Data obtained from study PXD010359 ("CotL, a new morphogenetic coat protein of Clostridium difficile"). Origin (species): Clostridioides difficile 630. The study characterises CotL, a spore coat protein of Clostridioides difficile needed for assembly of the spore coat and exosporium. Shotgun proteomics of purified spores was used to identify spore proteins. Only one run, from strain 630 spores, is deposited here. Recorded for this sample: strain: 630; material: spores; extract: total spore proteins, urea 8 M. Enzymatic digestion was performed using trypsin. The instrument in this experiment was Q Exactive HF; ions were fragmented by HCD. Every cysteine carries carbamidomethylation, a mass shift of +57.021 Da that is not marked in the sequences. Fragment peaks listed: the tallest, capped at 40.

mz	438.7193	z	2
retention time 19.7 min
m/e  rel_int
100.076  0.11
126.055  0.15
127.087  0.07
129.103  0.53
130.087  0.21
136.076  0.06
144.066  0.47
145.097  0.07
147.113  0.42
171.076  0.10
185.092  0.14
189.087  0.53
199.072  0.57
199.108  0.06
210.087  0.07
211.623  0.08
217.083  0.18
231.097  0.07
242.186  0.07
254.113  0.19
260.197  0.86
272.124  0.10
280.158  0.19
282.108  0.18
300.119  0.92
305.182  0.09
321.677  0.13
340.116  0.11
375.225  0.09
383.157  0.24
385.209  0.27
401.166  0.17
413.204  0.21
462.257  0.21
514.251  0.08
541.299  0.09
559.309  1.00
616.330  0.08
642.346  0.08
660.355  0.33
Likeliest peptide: DTTPSDIK
Conf.: 0.99
PTMs: none; Formula: C36H61N9O16; Precursor mass error: +0.5 ppm; Cleavages seen: 6 of 7; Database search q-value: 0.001; Protein: Pyruvate:ferredoxin oxidoreductase (pfo, Q183B6); Position in protein: 368-375; Species: Clostridioides difficile
Fragment ions:
m/z 147.11: y1 +K
m/z 260.20: y2 +I
m/z 375.23: y3 +D
m/z 462.26: y4 +S
m/z 559.31: y5 +P
m/z 280.16: y5++
m/z 660.36: y6 +T
m/z 217.08: b2 +DT
m/z 129.10: y1-H2O
m/z 130.09: y1-NH3
m/z 242.19: y2-H2O
m/z 541.30: y5-H2O
m/z 642.35: y6-H2O
m/z 321.68: y6-H2O++
m/z 199.07: b2-H2O
m/z 300.12: b3-H2O
m/z 189.09: a2
m/z 185.09: PS internal
m/z 199.11: TP internal
m/z 401.17: TPSD internal
m/z 413.20: PSDI internal